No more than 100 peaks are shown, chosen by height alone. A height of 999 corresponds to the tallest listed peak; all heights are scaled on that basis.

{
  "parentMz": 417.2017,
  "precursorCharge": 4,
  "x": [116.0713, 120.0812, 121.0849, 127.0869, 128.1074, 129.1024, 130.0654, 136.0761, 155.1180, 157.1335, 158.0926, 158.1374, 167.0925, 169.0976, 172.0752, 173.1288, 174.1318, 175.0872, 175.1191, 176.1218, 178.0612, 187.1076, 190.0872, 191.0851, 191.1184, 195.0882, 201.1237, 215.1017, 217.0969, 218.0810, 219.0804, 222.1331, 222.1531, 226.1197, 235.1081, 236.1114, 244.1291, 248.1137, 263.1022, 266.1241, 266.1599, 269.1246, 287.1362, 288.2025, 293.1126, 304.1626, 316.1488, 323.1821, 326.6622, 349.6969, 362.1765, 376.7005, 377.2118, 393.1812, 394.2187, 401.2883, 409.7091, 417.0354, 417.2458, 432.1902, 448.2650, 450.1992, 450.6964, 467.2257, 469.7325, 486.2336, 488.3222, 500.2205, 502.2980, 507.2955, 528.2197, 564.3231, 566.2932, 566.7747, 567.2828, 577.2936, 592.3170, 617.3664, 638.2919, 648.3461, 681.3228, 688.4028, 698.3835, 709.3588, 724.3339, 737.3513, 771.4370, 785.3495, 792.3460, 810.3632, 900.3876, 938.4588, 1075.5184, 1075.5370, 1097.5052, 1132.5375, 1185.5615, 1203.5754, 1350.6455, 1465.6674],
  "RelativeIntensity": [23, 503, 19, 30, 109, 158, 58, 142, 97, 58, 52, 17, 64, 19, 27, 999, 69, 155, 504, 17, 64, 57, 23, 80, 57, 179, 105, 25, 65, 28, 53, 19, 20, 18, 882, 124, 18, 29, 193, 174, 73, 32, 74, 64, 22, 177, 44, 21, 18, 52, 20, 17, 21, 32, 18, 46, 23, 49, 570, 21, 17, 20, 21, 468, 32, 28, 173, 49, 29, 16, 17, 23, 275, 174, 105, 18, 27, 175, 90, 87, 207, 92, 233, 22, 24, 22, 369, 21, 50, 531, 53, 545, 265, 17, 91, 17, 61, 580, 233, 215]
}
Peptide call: TVDFAGHKEDVYER
Probability correct: 99%
Calculated mass: 1664.7794 Da; Error: -1.1 ppm; Explained intensity: 67%; Protein match: Ketol-acid reductoisomerase, mitochondrial (BJF96_g7234, A0A2J8BXJ1); Species: Verticillium dahliae; Order not fixed by the main ion series: T1-V2
Fragment annotation: 173.13 -> a2, 235.11 -> internal DF-CO, 1203.58 -> y10, 938.46 -> y7, 810.36 -> y6, 175.12 -> y1, 120.08 -> imm(F), 467.23 -> y3, 566.29 -> y4, 1075.52 -> y8, 1350.65 -> y11, 1465.67 -> y12, 681.32 -> y5, 263.10 -> internal DF, 195.09 -> internal GH, 304.16 -> y2, 266.12 -> internal AGH, 566.77 -> y9 2+, 136.08 -> imm(Y), 236.11 -> internal DF-CO iso1, 201.12 -> b2, 287.14 -> y2-NH3, 266.16 -> internal HK, 174.13 -> a2 iso1, 167.09 -> internal GH-CO, 1185.56 -> y10-H2O, 187.11 -> internal VD-CO, 158.09 -> y1-NH3, 792.35 -> y6-H2O, 316.15 -> b3, 469.73 -> y7 2+, 215.10 -> internal VD, 724.33 -> y12-H2O 2+, 293.11 -> internal YE, 323.18 -> internal GHK, 450.20 -> y3-NH3, 121.08 -> imm(F) iso1, 394.22 -> internal AGHK, 176.12 -> y1 iso1, 1132.54 -> y9

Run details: Biological source: Verticillium dahliae JR2. The sample: strain: JR2; material: mycelium; medium: potato dextrose medium; time: 72 h growth; extract: GFP-Trap affinity pull-down. Proteins were cut into peptides with trypsin. Instrument of acquisition: Q Exactive HF. Peaks come from MaxQuant's processed lists, in which most multiply charged fragments are given as 1+.